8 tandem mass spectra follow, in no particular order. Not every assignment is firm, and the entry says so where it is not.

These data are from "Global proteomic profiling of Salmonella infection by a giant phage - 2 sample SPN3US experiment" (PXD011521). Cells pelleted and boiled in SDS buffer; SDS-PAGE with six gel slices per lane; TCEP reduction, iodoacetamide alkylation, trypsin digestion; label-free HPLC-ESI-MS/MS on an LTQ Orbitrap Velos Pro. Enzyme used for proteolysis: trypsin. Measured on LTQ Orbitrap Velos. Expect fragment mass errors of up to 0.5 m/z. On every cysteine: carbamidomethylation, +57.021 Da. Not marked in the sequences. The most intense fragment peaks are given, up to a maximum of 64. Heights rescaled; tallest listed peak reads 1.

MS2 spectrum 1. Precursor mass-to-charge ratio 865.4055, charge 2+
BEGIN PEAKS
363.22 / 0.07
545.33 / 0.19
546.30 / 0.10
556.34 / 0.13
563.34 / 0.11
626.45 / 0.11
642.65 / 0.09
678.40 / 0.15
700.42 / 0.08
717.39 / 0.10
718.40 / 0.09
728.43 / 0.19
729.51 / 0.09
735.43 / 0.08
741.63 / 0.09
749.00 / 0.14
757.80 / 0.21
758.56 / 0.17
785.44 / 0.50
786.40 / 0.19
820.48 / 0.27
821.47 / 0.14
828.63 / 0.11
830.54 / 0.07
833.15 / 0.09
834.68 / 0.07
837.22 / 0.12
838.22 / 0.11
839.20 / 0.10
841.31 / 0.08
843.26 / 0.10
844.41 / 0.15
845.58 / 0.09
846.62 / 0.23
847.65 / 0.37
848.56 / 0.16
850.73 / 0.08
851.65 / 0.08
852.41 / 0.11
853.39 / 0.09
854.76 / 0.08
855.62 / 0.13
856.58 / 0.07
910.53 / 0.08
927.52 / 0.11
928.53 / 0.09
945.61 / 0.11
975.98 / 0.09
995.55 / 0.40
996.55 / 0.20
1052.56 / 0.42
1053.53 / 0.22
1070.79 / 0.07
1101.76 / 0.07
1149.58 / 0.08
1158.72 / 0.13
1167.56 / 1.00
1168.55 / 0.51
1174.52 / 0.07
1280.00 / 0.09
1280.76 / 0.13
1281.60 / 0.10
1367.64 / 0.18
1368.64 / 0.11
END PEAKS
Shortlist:
1) TNFSLN[Deamidated]GPLGGDFSFR, 99%
Backbone bonds with an ion: 8 of 15 | Residues the ladder does not order: T1-F3, P8-L9, G11-D12, F13-R16
Labelled peaks:
  556.34 y4
  728.43 y6
  785.44 y7
  995.55 y9
  1052.56 y10
  1167.56 y11
  1280.76 y12
  1367.64 y13
  363.22 b3
  563.34 b5
  678.40 b6
  735.43 b7
  945.61 b9
  1174.52 b12
  1149.58 y11-H2O
  545.33 b5-H2O
  717.39 b7-H2O
  927.52 b9-H2O
  729.51 y6 13C
  786.40 y7 13C
  996.55 y9 13C
  1053.53 y10 13C
  1168.55 y11 13C
  1281.60 y12 13C
  1368.64 y13 13C

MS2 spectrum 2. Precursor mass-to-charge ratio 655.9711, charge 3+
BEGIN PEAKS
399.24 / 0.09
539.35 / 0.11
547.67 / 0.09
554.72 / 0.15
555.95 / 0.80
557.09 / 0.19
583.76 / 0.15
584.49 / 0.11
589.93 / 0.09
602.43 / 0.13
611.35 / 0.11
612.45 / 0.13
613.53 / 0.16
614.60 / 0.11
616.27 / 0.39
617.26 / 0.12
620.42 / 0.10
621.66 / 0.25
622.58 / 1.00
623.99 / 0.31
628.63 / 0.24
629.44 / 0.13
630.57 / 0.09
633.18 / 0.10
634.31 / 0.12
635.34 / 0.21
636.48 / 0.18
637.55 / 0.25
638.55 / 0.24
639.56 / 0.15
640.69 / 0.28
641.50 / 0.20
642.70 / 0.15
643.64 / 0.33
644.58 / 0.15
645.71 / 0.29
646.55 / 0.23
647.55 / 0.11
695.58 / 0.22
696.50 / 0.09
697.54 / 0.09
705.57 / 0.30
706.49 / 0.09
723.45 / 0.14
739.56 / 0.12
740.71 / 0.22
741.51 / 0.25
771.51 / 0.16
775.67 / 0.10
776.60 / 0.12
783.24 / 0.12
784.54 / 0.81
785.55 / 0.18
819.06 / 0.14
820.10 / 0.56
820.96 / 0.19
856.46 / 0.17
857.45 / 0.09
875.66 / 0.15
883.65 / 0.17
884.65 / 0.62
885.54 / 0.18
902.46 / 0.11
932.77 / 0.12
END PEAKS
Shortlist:
1) TPEASALADAHYH[Oxidation]FTYR, 40%
2) none of these, 60%
Labelled peaks:
  902.46 y6
  555.95 y8(2+)
  613.53 y9(2+)
  705.57 y11(2+)
  784.54 y13(2+)
  820.10 y14(2+)
  884.65 y15(2+)
  622.58 y16(3+)
  399.24 b4
  856.46 b9
  857.45 b9 13C

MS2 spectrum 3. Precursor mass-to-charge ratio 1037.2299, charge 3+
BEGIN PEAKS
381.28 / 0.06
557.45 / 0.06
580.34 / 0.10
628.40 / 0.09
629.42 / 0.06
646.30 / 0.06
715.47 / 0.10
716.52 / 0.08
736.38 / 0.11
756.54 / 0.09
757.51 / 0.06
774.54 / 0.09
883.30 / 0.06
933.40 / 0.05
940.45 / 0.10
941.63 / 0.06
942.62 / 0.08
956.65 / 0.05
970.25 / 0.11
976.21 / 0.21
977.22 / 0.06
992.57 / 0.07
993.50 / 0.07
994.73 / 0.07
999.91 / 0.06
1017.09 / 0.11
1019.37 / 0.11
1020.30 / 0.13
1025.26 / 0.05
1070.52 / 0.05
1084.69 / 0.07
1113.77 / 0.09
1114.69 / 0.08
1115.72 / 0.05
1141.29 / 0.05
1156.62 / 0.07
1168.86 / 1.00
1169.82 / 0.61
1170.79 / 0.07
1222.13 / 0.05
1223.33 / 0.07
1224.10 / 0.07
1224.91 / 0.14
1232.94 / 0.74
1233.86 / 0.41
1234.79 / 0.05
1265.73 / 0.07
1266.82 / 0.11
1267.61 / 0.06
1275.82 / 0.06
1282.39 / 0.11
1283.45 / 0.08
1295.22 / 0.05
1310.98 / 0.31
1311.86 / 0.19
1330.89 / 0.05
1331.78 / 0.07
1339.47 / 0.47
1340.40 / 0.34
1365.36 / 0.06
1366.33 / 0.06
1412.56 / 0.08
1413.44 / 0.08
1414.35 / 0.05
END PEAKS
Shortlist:
1) IATFGGVQPAALAELTEVLN[Deamidated]GLLDGQNLKR, 75%
2) IATFGGVQPAALAELTEVLNGLLDGQN[Deamidated]LKR, 5%
3) none of these, 20%
These differ only in where the modification sits.
Labelled peaks, taking the likeliest candidate:
  715.47 y6
  1113.77 y10
  557.45 y10(2+)
  992.57 y18(2+)
  1168.86 y22(2+)
  1232.94 y23(2+)
  1282.39 y24(2+)
  1310.98 y25(2+)
  1339.47 y26(2+)
  976.21 y28(3+)
  646.30 b7
  774.54 b8
  942.62 b10
  628.40 b7-H2O
  756.54 b8-H2O
  1114.69 y10 13C

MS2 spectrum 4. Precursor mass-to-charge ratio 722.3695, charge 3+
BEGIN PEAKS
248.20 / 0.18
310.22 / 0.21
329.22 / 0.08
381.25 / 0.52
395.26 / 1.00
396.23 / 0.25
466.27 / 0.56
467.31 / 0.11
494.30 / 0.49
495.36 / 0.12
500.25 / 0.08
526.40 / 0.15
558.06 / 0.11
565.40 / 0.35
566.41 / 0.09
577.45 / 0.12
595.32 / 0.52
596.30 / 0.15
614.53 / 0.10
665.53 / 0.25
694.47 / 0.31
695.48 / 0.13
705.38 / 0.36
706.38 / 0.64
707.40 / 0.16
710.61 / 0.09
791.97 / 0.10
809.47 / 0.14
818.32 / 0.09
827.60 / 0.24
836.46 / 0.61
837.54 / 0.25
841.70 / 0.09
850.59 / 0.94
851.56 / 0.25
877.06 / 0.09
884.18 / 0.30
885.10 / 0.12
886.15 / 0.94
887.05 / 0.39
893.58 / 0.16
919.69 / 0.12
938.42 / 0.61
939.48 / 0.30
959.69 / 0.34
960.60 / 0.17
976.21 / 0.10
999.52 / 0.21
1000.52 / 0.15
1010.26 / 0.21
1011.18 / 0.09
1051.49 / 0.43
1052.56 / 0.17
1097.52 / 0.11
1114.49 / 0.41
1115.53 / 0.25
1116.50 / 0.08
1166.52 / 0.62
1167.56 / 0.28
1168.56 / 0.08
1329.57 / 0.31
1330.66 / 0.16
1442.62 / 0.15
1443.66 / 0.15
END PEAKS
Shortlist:
1) [Delta:H(2)C(2)]-LGLALAEDEIDYLQEAFTK, 90%
Backbone bonds with an ion: 16 of 18 | Residues the ladder does not order: L1-L3
Labelled peaks:
  248.20 y2
  395.26 y3
  466.27 y4
  595.32 y5
  836.46 y7
  999.52 y8
  500.25 y8(2+)
  1114.49 y9
  558.06 y9(2+)
  614.53 y10(2+)
  310.22 b3
  381.25 b4
  494.30 b5
  565.40 b6
  694.47 b7
  809.47 b8
  938.42 b9
  1051.49 b10
  526.40 b10(2+)
  1166.52 b11
  1329.57 b12
  665.53 b12(2+)
  1442.62 b13
  850.59 b15(2+)
  886.15 b16(2+)
  959.69 b17(2+)
  1010.26 b18(2+)
  705.38 y6-H2O
  706.38 y6-NH3
  1097.52 y9-NH3
  791.97 y13-H2O(2+)
  827.60 y14-H2O(2+)
  919.69 y16-H2O(2+)
  976.21 y17-H2O(2+)
  877.06 b16-H2O(2+)
  396.23 y3 13C
  467.31 y4 13C
  495.36 b5 13C
  566.41 b6 13C
  596.30 y5 13C
  695.48 b7 13C
  707.40 y6-NH3 13C
  837.54 y7 13C
  939.48 b9 13C
  1000.52 y8 13C
  1052.56 b10 13C
  1115.53 y9 13C
  1167.56 b11 13C
  1330.66 b12 13C
  1443.66 b13 13C

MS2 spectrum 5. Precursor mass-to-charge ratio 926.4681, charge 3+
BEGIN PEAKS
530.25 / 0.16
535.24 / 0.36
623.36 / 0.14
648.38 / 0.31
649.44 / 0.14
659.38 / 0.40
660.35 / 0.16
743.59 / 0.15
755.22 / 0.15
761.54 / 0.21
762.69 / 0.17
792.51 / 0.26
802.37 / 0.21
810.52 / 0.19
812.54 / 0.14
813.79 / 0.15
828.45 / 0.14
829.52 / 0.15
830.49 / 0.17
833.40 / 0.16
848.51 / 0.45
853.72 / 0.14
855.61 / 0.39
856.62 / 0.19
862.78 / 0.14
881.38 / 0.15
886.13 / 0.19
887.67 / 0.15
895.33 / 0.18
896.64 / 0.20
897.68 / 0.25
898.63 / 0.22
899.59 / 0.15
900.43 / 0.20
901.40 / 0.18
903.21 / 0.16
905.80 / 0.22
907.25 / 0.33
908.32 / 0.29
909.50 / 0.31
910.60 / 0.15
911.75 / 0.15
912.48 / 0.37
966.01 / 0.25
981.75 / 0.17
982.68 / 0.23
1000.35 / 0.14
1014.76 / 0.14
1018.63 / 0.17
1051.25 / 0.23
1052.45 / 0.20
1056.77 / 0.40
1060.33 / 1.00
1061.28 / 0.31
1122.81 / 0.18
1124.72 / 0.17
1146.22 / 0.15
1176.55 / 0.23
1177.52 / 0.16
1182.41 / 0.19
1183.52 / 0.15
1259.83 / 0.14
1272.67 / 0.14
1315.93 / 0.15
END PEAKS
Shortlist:
1) [Delta:H(2)C(2)]-EASTDEPGVNDLFTVGTVASILQM[Oxidation]LK, 40%
2) none of these, 60%
Labelled peaks:
  535.24 y4
  648.38 y5
  761.54 y6
  848.51 y7
  1018.63 y9
  1176.55 y11
  1060.33 y20(2+)
  1124.72 y21(2+)
  1182.41 y22(2+)
  530.25 b5
  659.38 b6
  912.48 b9
  1259.83 b24(2+)
  1056.77 b21-H2O(2+)
  649.44 y5 13C
  660.35 b6 13C
  1177.52 y11 13C

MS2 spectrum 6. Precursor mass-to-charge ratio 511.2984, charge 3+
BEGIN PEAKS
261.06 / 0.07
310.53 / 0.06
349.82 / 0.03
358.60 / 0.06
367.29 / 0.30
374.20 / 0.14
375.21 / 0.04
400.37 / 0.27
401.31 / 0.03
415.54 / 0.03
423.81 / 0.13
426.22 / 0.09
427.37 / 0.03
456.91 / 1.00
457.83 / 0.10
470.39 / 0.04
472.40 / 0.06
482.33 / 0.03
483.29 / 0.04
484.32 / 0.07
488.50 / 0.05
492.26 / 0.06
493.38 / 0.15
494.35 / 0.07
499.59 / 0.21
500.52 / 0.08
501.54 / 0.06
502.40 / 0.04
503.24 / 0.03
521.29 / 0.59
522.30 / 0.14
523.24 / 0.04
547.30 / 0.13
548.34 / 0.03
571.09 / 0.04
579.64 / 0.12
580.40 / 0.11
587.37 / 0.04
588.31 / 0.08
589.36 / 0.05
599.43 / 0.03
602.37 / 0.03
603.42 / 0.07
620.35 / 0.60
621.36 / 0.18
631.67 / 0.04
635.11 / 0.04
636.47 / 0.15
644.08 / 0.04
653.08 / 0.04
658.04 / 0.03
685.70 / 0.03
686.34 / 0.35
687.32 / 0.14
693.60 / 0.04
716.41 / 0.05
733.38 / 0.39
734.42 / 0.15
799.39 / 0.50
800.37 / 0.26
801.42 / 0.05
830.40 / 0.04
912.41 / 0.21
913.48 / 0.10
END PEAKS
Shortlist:
1) [Acetyl]-QVGVPYIIVFLNK, 90%
Backbone bonds with an ion: 7 of 12 | Residues the ladder does not order: Q1-V4, P5-Y6, N12-K13
Labelled peaks:
  374.20 y3
  521.29 y4
  620.35 y5
  733.38 y6
  367.29 y6(2+)
  423.81 y7(2+)
  426.22 b4
  686.34 b6
  799.39 b7
  400.37 b7(2+)
  912.41 b8
  456.91 b8(2+)
  579.64 b10(2+)
  636.47 b11(2+)
  602.37 y5-H2O
  375.21 y3 13C
  427.37 b4 13C
  522.30 y4 13C
  621.36 y5 13C
  687.32 b6 13C
  734.42 y6 13C
  800.37 b7 13C
  913.48 b8 13C

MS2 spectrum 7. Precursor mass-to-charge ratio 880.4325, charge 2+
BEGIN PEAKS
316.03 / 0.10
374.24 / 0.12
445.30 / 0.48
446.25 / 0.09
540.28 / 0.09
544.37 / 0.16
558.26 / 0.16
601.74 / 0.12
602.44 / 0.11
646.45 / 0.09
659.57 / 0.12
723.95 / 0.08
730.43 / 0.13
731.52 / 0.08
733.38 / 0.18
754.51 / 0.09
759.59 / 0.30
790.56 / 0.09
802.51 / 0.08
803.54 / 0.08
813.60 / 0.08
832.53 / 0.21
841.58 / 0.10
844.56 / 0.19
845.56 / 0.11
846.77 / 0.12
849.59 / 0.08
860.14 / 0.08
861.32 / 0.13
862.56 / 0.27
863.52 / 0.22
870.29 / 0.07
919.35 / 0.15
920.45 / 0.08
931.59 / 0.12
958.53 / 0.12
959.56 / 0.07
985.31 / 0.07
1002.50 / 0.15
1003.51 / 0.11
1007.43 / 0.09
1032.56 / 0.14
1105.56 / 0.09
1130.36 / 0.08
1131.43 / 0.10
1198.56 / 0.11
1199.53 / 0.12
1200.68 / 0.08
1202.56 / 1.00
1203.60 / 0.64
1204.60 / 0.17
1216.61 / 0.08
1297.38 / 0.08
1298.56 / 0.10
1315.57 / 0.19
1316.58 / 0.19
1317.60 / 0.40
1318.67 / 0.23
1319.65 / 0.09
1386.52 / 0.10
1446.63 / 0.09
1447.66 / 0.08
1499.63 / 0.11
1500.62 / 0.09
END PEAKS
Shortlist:
1) Q[Deamidated]LAEDPFNNWVALNK, 98%
Backbone bonds with an ion: 12 of 14 | Residues the ladder does not order: Q1-L2, N14-K15
Labelled peaks:
  374.24 y3
  445.30 y4
  544.37 y5
  730.43 y6
  844.56 y7
  958.53 y8
  1105.56 y9
  1202.56 y10
  601.74 y10(2+)
  1317.60 y11
  659.57 y11(2+)
  1446.63 y12
  723.95 y12(2+)
  759.59 y13(2+)
  558.26 b5
  802.51 b7
  1216.61 b10
  1315.57 b11
  1386.52 b12
  1499.63 b13
  540.28 b5-H2O
  1198.56 b10-H2O
  1199.53 b10-NH3
  1298.56 b11-NH3
  1002.50 a9
  446.25 y4 13C
  731.52 y6 13C
  845.56 y7 13C
  959.56 y8 13C
  1200.68 b10-NH3 13C
  1203.60 y10 13C
  1316.58 b11 13C
  1318.67 y11 13C
  1447.66 y12 13C
  1500.62 b13 13C

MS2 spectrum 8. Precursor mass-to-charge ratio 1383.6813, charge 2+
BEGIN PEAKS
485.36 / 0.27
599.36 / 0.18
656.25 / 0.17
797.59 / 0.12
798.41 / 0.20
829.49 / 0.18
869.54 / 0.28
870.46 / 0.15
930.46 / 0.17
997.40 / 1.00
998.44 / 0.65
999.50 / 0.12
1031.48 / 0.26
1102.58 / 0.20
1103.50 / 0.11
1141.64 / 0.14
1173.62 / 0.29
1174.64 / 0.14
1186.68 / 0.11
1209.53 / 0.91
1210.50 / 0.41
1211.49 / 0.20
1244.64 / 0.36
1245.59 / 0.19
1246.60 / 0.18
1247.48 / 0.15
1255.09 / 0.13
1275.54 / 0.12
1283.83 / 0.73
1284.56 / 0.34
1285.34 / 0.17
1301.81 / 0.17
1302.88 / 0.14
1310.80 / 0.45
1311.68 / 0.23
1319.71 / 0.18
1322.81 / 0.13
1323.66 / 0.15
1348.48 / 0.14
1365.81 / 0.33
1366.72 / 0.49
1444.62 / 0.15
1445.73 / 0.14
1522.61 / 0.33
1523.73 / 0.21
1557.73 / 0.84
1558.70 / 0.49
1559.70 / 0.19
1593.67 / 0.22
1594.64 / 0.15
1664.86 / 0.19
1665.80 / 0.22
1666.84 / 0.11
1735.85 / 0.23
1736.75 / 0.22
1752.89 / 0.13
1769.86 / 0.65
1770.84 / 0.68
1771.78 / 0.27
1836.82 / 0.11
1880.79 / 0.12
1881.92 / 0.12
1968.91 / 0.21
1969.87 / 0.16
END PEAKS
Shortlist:
1) AEGHNFK[Methyl]AQPDLAEAAATTTENPLQK, 85%
2) none of these, 15%
Backbone bonds with an ion: 17 of 25 | Residues the ladder does not order: A1-E2, N5-F6, A8-Q9, P10-D11, A13-E14, T20-E21, P23-Q25
Labelled peaks:
  485.36 y4
  599.36 y5
  829.49 y7
  930.46 y8
  1031.48 y9
  1102.58 y10
  1173.62 y11
  1244.64 y12
  1444.62 y14
  1557.73 y15
  1769.86 y17
  1968.91 y19
  1186.68 y22(2+)
  1255.09 y23(2+)
  1283.83 y24(2+)
  656.25 b6
  798.41 b7
  997.40 b9
  1209.53 b11
  1522.61 b14
  1593.67 b15
  797.59 b15(2+)
  1664.86 b16
  1735.85 b17
  1836.82 b18
  1141.64 b22(2+)
  1310.80 b25(2+)
  1752.89 y17-NH3
  998.44 b9 13C
  1103.50 y10 13C
  1174.64 y11 13C
  1210.50 b11 13C
  1245.59 y12 13C
  1445.73 y14 13C
  1523.73 b14 13C
  1558.70 y15 13C
  1594.64 b15 13C
  1665.80 b16 13C
  1736.75 b17 13C
  1770.84 y17 13C
  1969.87 y19 13C